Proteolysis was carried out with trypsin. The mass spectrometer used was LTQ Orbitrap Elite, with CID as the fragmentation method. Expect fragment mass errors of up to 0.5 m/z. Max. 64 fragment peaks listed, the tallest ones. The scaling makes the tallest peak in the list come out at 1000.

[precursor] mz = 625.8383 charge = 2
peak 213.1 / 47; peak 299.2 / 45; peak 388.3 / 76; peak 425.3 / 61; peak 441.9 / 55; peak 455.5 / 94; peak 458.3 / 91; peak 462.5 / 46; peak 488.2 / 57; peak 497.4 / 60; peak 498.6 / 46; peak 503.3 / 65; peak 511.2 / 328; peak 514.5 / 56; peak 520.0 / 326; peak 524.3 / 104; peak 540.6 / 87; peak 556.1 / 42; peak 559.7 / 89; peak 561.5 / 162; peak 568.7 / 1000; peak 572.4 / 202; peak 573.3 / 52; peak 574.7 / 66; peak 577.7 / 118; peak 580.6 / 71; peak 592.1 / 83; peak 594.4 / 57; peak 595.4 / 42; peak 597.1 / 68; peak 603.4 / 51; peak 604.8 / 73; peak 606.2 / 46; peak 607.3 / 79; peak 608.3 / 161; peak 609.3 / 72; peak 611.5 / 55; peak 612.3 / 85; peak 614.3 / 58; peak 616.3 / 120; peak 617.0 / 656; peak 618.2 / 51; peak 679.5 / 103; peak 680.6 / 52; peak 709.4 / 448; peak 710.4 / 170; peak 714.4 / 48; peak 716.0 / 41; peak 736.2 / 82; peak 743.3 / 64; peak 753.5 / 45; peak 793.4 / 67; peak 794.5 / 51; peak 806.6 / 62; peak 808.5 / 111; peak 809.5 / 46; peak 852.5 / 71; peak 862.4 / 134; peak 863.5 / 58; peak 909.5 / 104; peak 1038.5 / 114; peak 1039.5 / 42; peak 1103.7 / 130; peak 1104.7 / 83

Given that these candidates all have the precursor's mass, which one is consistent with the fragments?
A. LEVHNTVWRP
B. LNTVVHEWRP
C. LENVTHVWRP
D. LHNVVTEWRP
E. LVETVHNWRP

E.

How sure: confident
Fragment annotation: precursor-H2O++ (617.0) | y5 (709.4) | y8++ (520.0) | y4 (572.4) | y5 isotope (710.4) | y8 (1038.5) | y6 (808.5) | b5-H2O (524.3) | y7 (909.5) | b6 (679.5) | y7++ (455.5) | y3 (458.3) | b7 (793.4) | b4-H2O (425.3) | y4 isotope (573.3) | b6 isotope (680.6) | b2 (213.1) | y6 isotope (809.5) | y8 isotope (1039.5)